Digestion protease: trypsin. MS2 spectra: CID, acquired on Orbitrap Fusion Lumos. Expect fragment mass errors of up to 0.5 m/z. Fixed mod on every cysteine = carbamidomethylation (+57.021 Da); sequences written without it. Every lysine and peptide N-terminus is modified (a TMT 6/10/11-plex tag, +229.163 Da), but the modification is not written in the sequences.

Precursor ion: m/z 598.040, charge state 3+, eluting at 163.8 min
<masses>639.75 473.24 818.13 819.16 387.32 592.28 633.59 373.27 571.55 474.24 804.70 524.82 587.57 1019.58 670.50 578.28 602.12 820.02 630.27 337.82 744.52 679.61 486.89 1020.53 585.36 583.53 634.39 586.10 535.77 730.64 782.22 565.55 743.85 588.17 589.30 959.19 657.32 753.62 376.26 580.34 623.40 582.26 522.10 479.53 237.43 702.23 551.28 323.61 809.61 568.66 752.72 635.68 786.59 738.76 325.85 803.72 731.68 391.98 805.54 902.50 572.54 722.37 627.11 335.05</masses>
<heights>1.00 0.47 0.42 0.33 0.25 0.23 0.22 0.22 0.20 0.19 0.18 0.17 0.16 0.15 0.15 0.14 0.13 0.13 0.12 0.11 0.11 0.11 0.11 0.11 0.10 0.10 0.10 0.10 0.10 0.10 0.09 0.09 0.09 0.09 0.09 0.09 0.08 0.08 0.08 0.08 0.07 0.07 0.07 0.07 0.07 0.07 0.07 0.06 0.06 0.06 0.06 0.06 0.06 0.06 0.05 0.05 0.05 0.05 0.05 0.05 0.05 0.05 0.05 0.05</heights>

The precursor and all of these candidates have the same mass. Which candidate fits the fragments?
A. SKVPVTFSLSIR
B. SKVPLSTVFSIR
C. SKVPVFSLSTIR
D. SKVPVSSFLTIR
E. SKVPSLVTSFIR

SKVPSLVTSFIR, listed as E.

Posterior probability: 0.99
Assignments: 337.82 -> b2^2+; 387.32 -> b3^2+; 479.53 -> b5^2+; 535.77 -> b6^2+; 585.36 -> b7^2+; 592.28 -> precursor-H2O^3+; 623.40 -> y5; 670.50 -> b9-H2O^2+; 679.61 -> b9^2+; 722.37 -> y6; 738.76 -> y11^2+; 809.61 -> b11^2+; 1019.58 -> y9; 1020.53 -> y9 isotope